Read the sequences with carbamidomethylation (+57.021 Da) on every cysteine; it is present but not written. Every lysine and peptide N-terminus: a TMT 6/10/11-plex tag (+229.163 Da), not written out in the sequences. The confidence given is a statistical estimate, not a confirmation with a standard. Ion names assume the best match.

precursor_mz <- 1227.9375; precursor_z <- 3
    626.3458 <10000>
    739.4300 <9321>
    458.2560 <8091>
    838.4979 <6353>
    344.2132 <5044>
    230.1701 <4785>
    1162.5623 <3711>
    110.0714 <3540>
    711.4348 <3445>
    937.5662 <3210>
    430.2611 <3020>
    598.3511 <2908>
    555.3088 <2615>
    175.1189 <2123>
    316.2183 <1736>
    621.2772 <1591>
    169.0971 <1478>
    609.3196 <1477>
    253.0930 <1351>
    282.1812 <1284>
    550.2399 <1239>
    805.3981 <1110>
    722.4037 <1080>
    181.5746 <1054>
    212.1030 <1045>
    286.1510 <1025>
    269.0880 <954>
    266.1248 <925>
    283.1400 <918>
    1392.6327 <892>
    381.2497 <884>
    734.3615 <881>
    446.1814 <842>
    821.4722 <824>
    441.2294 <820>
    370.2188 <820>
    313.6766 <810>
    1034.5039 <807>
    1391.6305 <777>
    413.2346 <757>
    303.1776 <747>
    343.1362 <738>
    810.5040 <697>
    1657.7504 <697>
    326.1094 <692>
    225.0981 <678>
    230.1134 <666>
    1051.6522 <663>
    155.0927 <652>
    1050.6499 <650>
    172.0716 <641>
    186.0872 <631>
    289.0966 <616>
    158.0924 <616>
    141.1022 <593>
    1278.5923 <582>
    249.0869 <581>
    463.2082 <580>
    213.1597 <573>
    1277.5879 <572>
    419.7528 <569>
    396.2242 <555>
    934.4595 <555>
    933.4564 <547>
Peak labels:
m/z 175.12: y1
m/z 303.18: y2
m/z 463.21: y3
m/z 550.24: y4
m/z 621.28: y5
m/z 734.36: y6
m/z 805.40: y7
m/z 933.46: y8
m/z 1034.50: y9
m/z 1162.56: y11
m/z 1277.59: y12
m/z 1391.63: y13
m/z 344.21: b1
m/z 458.26: b2
m/z 555.31: b3
m/z 626.35: b4
m/z 739.43: b5
m/z 838.50: b6
m/z 937.57: b7
m/z 1050.65: b8
m/z 158.09: y1-NH3
m/z 286.15: y2-NH3
m/z 446.18: y3-NH3
m/z 441.23: b2-NH3
m/z 609.32: b4-NH3
m/z 722.40: b5-NH3
m/z 821.47: b6-NH3
m/z 316.22: a1
m/z 430.26: a2
m/z 598.35: a4
m/z 711.43: a5
m/z 810.50: a6
m/z 141.10: internal PA-CO
m/z 169.10: internal PA
m/z 172.07: internal GN
m/z 186.09: internal GQ
m/z 212.10: internal NP
m/z 213.16: internal IV
m/z 225.10: internal DH-CO
m/z 230.11: internal TQ
m/z 253.09: internal DH
m/z 266.12: internal HQ
m/z 282.18: internal PAI
m/z 283.14: internal NPA
m/z 289.10: internal CQ
m/z 343.14: internal GNNG
m/z 381.25: internal PAIV
m/z 396.22: internal NPAI
m/z 110.07: Imm-H
m/z 230.17: tag ion
m/z 934.46: y8 isotope
m/z 1051.65: b8 isotope
m/z 1278.59: y12 isotope
m/z 1392.63: y13 isotope
Proposed peptide: NNPAIVVIGNNGQINYDHQNDGATQALASCQR, confident, 99%
Mods: only the fixed ones
Theoretical neutral mass: 3680.7917 Da
Precursor error: -0.3 ppm
Explained intensity: 93%
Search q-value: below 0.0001
Protein match: Protein ERGIC-53 (Lman1, Q9D0F3)
Location: 169-200
Organism: Mus musculus

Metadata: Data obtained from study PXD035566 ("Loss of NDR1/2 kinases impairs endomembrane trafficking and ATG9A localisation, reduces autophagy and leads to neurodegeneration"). Source species: Mus musculus. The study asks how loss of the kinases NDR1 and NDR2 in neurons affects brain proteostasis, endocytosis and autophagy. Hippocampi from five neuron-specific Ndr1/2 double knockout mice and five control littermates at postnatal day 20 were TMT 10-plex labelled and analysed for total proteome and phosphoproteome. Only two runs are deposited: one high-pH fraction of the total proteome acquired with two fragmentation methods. Recorded for this sample: strain: C57BL/6J background; material: hippocampus; time: postnatal day 20; extract: total proteome (phospho-enrichment flow-through), high-pH reversed-phase fraction; tmt mix: 5 control and 5 Ndr1/2 double knockout hippocampi; fraction: high-pH fraction 4. The proteins had been digested by trypsin. Tandem mass spectra were obtained on Orbitrap Eclipse by means of HCD fragmentation.